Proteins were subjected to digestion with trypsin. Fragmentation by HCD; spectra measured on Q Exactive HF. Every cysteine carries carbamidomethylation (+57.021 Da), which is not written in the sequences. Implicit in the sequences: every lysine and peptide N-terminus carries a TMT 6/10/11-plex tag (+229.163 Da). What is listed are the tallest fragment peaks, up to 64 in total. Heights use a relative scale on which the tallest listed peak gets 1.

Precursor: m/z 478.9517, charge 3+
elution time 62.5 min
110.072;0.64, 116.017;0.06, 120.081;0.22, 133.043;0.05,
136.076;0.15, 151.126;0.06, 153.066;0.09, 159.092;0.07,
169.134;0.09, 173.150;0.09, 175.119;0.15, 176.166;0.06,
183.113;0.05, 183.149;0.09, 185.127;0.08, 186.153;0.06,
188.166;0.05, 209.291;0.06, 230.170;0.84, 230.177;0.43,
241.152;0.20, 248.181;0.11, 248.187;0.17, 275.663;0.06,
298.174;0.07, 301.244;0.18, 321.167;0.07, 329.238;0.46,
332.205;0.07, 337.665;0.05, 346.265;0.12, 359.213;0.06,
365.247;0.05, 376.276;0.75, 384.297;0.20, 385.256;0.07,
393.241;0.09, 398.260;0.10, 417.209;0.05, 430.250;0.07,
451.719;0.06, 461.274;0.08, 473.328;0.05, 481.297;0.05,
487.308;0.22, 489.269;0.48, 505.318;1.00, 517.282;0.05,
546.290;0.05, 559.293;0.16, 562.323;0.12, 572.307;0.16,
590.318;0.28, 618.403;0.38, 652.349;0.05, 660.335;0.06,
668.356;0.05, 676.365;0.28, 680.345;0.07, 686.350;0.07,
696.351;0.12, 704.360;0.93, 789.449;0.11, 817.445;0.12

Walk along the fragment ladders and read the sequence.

For the precursor at m/z 478.9517 in charge state 3+, the neutral mass is 1433.833 Da.

With water plus a proton (19.018) as the starting point, the y ladder from the C-terminus reads:
y1 376.276: +357.258 = K(+229.16)
y2 505.318: +129.042 = E
y3 618.403: +113.085 = L/I
The gap from the last y ion to the whole peptide (MH+) is 816.44, which corresponds to a gap, not read here

Starting from a proton (1.007), the b series reads from the N-terminus:
b1 329.238: +328.231 = V with the terminal +229.16
b2 489.269: +160.031 = C(+57.02)
b3 590.318: +101.049 = T
b4 704.360: +114.042 = N
b5 817.445: +113.085 = L/I
Going from the last b ion to the whole peptide (MH+ minus water): 599.38 = a gap, not read here

The peptide comes out as VCTNIIEK, calculated mass 1433.832 Da. The steps do not tell L from I, so the letters chosen there are not shown by the ladders.

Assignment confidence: 99%
Ions assigned:
* 376.276 = y1+ +K
* 505.318 = y2+ +E
* 618.403 = y3+ +I
* 329.238 = b1+ +V
* 489.269 = b2+ +C
* 590.318 = b3+ +T
* 704.360 = b4+ +N
* 817.445 = b5+ +I
* 487.308 = y2-H2O+
* 572.307 = b3-H2O+
* 686.350 = b4-H2O+
* 301.244 = a1+
* 461.274 = a2+
* 562.323 = a3+
* 676.365 = a4+
* 789.449 = a5+
* 133.043 = imm. C(cam)
* 230.170 = intact tag